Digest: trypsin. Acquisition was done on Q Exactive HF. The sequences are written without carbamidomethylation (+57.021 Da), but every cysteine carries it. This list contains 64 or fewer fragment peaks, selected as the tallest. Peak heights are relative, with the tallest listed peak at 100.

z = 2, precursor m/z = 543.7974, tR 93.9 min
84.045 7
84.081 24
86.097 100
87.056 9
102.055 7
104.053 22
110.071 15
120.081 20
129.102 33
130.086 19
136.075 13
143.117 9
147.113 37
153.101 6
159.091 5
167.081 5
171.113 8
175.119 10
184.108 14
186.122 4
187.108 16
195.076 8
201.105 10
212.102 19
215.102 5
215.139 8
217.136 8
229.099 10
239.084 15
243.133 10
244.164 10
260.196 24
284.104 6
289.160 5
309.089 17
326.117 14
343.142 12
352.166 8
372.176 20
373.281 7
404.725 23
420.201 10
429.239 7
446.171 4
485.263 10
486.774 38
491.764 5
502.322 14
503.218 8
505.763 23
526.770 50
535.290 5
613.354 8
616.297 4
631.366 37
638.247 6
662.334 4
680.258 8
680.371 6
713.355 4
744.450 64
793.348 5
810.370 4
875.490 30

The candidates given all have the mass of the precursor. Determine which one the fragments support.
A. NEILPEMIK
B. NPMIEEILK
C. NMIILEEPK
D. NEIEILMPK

The answer is B. Matched ions (b and y): 3 for A, 10 for B, 3 for C and 3 for D.

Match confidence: 99%
Peak assignments:
* 84.045 = immonium E-H2O
* 84.081 = immonium K-NH3
* 86.097 = immonium L/I
* 87.056 = a1
* 102.055 = immonium E
* 104.053 = immonium M
* 129.102 = y1-H2O
* 130.086 = y1-NH3
* 147.113 = y1
* 184.108 = a2
* 195.076 = b2-NH3
* 201.105 = int. PM-CO
* 212.102 = b2
* 215.139 = int. IE-CO
* 229.099 = int. PM
* 243.133 = int. IE
* 260.196 = y2
* 326.117 = b3-NH3
* 343.142 = b3
* 372.176 = int. IEE
* 373.281 = y3
* 429.239 = y7-H2O²⁺
* 485.263 = int. IEEI
* 486.774 = y8²⁺
* 502.322 = y4
* 503.218 = int. MIEE
* 613.354 = y5-H2O
* 631.366 = y5
* 713.355 = int. PMIEEI
* 744.450 = y6
* 810.370 = b7-NH3
* 875.490 = y7